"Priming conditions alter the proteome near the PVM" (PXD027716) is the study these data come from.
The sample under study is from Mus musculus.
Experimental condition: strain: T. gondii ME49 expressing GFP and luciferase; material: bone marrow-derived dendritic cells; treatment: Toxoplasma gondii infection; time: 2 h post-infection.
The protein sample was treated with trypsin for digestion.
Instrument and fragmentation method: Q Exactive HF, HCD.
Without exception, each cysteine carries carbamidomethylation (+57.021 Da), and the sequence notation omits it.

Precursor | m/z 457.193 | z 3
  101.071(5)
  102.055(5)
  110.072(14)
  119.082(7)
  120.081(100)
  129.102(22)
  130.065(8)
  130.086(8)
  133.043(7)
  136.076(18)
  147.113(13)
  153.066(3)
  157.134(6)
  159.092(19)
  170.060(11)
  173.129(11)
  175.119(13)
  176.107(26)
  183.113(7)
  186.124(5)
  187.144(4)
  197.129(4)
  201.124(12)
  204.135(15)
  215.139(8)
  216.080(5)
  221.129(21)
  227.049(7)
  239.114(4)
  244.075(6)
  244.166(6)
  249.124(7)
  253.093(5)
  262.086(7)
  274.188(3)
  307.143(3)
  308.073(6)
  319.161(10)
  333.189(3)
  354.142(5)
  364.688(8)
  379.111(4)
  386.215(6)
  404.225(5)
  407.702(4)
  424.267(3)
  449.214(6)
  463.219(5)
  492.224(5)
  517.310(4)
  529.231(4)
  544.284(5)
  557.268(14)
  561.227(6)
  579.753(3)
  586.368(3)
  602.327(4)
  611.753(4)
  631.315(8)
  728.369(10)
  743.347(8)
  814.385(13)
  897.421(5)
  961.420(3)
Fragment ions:
m/z 147.11: y1
m/z 204.14: y2
m/z 319.16: y3
m/z 557.27: y5
m/z 743.35: y6
m/z 814.39: y7
m/z 961.42: y8
m/z 561.23: y9²⁺
m/z 611.75: y10²⁺
m/z 249.12: b2
m/z 129.10: y1-H2O
m/z 130.09: y1-NH3
m/z 186.12: y2-H2O
m/z 897.42: y8-CH4SO
m/z 529.23: y9-CH4SO²⁺
m/z 579.75: y10-CH4SO²⁺
m/z 221.13: a2
m/z 239.11: internal TH
m/z 244.08: internal TC-H2O
m/z 253.09: internal HD
m/z 262.09: internal TC
m/z 308.07: internal CM[Oxidation]
m/z 354.14: internal THD
m/z 379.11: internal CM[Oxidation]A
m/z 110.07: immonium H
m/z 120.08: immonium F
m/z 133.04: immonium C(cam)
m/z 159.09: immonium W
Possible sequences:
  FTCM[Oxidation]AWTHDGK	99%
PTMs: oxidation on M4 | Chemical formula: C59H84N16O18S2 | Calculated mass: 1368.5591 Da | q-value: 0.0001 | Protein: Prolyl endopeptidase (Prep, Q9QUR6) | Location: 173-183 | Species: Mus musculus | Neutral mass: 1368.557 Da